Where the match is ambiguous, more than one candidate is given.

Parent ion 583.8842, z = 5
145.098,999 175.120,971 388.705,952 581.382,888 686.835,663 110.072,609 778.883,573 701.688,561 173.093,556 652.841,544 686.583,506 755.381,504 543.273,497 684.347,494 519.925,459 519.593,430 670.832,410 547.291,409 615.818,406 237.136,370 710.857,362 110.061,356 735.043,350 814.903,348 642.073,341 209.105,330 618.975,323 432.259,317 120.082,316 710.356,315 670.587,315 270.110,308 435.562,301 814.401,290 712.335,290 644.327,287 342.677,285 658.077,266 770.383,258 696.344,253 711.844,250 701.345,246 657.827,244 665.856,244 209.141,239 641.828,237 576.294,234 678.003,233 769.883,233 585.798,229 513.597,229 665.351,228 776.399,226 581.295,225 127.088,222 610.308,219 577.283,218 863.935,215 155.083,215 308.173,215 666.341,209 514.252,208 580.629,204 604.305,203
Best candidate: ATDAM(ox)AHVAGFTVAHDVSARDWQMRR (prob. 90%)
Modifications: oxidation on M5 | Chemical formula: C123H191N41O38S2 | Precursor error: +4.5 ppm | Bond coverage: 10 of 25 | From protein: Oxaloacetate tautomerase FAHD2A, mitochondrial (FAHD2A, Q96GK7) | Protein positions: 175-200 | Residues the ladder does not order: A1-T2, D3-V8, G10-T12, V17-D21, W22-R25
Labelled peaks: 175.12 -> y1, 776.40 -> y5, 388.71 -> y5^2, 652.84 -> y10^2, 435.56 -> y10^3, 710.36 -> y11^2, 778.88 -> y12^2, 519.59 -> y12^3, 814.40 -> y13^2, 543.27 -> y13^3, 863.94 -> y14^2, 576.29 -> y14^3, 678.00 -> y17^3, 701.69 -> y18^3, 173.09 -> b2, 644.33 -> y10-17^2, 701.35 -> y11-18^2, 769.88 -> y12-18^2, 155.08 -> b2-18, 270.11 -> b3-18, 145.10 -> a2, 209.11 -> int AH, 209.14 -> int HV-28, 237.14 -> int HV, 308.17 -> int AHV, 110.07 -> imm. H, 120.08 -> imm. F, 519.93 -> y12^3 iso1, 710.86 -> y11^2 iso1, 770.38 -> y12-18^2 iso1, 814.90 -> y13^2 iso1

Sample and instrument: Taxonomy: Homo sapiens. Protease: trypsin. The method of fragmentation was HCD.